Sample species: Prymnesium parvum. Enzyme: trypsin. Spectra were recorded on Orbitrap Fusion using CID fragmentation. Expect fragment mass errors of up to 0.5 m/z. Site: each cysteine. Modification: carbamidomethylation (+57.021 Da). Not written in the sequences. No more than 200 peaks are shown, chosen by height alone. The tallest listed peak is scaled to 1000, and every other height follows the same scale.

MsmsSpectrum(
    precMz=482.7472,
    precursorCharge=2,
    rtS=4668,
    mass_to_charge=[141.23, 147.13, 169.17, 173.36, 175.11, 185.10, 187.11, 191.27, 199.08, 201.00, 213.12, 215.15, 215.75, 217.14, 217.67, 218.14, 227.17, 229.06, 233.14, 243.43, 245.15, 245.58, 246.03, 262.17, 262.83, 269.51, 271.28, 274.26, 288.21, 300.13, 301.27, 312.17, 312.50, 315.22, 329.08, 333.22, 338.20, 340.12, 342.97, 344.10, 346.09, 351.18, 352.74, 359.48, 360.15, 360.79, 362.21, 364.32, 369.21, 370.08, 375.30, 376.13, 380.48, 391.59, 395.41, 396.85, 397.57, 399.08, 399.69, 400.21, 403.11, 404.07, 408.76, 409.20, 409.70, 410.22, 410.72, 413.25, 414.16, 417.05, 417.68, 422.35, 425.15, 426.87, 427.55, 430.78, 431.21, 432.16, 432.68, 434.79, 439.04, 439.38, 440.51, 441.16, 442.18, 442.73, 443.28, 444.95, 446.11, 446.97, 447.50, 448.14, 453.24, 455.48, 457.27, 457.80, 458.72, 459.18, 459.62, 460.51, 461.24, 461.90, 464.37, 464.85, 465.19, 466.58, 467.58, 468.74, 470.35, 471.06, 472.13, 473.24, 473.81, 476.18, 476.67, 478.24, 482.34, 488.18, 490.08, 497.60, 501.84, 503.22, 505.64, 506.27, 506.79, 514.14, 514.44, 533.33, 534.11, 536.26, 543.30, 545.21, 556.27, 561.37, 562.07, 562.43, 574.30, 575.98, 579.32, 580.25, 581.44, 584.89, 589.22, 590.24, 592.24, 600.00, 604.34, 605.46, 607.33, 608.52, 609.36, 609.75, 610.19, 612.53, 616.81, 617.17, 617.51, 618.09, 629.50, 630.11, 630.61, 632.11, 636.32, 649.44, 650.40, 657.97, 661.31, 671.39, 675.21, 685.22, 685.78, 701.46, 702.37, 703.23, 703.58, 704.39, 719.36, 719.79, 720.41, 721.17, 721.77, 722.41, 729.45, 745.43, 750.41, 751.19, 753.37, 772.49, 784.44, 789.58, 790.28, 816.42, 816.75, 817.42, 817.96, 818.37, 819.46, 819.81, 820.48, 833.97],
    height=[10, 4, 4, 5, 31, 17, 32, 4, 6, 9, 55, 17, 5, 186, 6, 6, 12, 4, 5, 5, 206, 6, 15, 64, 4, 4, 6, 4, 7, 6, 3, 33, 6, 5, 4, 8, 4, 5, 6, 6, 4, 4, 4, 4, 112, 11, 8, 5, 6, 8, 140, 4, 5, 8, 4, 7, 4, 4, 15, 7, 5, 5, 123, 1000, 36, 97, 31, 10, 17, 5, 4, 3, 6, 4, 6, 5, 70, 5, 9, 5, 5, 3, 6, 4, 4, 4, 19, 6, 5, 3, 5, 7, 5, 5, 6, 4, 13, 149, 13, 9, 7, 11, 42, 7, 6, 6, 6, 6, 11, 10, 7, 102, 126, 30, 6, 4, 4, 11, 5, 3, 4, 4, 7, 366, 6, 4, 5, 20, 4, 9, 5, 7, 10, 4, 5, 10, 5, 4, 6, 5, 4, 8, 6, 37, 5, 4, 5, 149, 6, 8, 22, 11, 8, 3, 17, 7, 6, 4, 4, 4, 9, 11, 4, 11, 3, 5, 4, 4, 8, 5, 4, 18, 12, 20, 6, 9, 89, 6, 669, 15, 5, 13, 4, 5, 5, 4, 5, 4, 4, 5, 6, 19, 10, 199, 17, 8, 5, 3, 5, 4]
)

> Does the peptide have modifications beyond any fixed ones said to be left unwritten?
Negative.

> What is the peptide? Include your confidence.
FPDVMLSR [near certain, 99%]

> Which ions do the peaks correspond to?
175.11 (y1); 217.14 (a2); 245.15 (b2); 262.17 (y2); 360.15 (b3); 375.30 (y3); 376.13 (y3 13C); 409.20 (y7²⁺); 431.21 (a4); 459.18 (b4); 473.81 (p-H2O²⁺); 506.27 (y4); 590.24 (b5); 605.46 (y5); 720.41 (y6); 817.42 (y7)

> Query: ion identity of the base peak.
m/z 409.20 is assigned as y7²⁺, that is, the last 7 residues (PDVMLSR), charge 2+.

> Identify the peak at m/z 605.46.
m/z 605.46 is assigned as y5, that is, the last 5 residues (VMLSR), charge 1+.

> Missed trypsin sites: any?
Count: 0.

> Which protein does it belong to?
Peptidase C1A papain C-terminal domain-containing protein (AB1Y20_021769, A0AB34JMH1), residues 102 to 109.